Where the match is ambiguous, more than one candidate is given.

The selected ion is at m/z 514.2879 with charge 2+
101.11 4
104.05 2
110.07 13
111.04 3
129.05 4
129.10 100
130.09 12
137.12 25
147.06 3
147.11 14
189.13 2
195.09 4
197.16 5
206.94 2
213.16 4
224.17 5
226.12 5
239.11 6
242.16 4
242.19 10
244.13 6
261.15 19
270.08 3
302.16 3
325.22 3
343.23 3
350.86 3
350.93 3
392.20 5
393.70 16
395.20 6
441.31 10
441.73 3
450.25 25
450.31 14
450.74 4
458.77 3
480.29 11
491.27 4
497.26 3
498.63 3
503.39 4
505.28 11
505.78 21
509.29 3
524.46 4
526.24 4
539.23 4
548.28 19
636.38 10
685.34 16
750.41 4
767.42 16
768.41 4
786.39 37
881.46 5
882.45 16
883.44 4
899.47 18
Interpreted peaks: 101.11 (a1); 104.05 (imm. M); 110.07 (imm. H); 129.10 (y1-18); 130.09 (y1-17); 147.11 (y1); 195.09 (int HG); 224.17 (b2-18); 239.11 (int TH); 242.19 (b2); 244.13 (y2-17); 261.15 (y2); 325.22 (b3-18); 343.23 (b3); 392.20 (y3); 393.70 (y7^2); 395.20 (int THGV); 441.73 (y8-17^2); 480.29 (b4); 491.27 (y4); 505.28 (precursor-18^2); 505.78 (precursor-17^2); 548.28 (y5); 636.38 (b6); 685.34 (y6); 767.42 (b7); 786.39 (y7); 881.46 (b8); 882.45 (y8-17); 899.47 (y8)
Peptide: KLTHGVMNK
Assignment confidence: 99%
Calculated mass: 1026.5644 Da
Backbone bonds with an ion: 8 of 8
Source protein: Histone-lysine N-methyltransferase SETD2 (SETD2, Q9BYW2)
Location: 2511-2519
Taxon: Homo sapiens
Order taken from the database: none

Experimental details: Source organism: Homo sapiens. The proteins underwent trypsin digestion. Which fragmentation method? HCD.